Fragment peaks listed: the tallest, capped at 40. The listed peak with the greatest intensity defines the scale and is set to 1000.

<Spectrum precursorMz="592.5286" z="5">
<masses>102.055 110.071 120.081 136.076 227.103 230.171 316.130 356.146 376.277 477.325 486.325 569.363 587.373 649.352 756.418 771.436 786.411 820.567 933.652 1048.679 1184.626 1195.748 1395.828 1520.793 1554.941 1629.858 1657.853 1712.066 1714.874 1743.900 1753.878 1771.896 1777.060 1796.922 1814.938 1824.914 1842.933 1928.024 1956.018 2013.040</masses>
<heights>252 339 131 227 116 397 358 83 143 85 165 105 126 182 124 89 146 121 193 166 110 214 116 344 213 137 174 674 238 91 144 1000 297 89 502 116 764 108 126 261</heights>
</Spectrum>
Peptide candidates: {"K(tmt)QTIDNSQGAYQEAFDISK(tmt)K(tmt)": "50%", "(tmt)-KQTIDNSQGAYQEAFDISK(tmt)K(tmt)": "40%"}
These differ only in where the modification sits.
From protein: 14-3-3 protein theta (YWHAQ, P27348); Protein positions: 139-158; Taxon: Homo sapiens; Measured neutral mass: 2957.607 Da
Ions assigned for the leading candidate: 230.171 intact tag, 102.055 imm(E), 136.076 imm(Y), 1195.748 y6, 933.652 y4, 1048.679 y5, 486.325 b2, 376.277 y1, 120.081 imm(F), 587.373 b3, 820.567 y3, 1395.828 y8, 569.363 b3-H2O

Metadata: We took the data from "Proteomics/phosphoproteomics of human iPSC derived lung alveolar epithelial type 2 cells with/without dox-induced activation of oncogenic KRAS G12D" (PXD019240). The sample originates from Homo sapiens. Sample details: strain: iPSC line with NKX2-1 GFP and SFTPC tdTomato reporters; material: iPSC-derived alveolar epithelial type 2 cells; genotype: doxycycline-inducible KRAS G12D in AAVS1; extract: whole proteome; tmt mix: doxycycline vs vehicle. Digestion enzyme: trypsin. The instrument was Q Exactive HF-X. These are deconvoluted peaks, so an ion of higher charge, the precursor included, can appear at its 1+ m/z.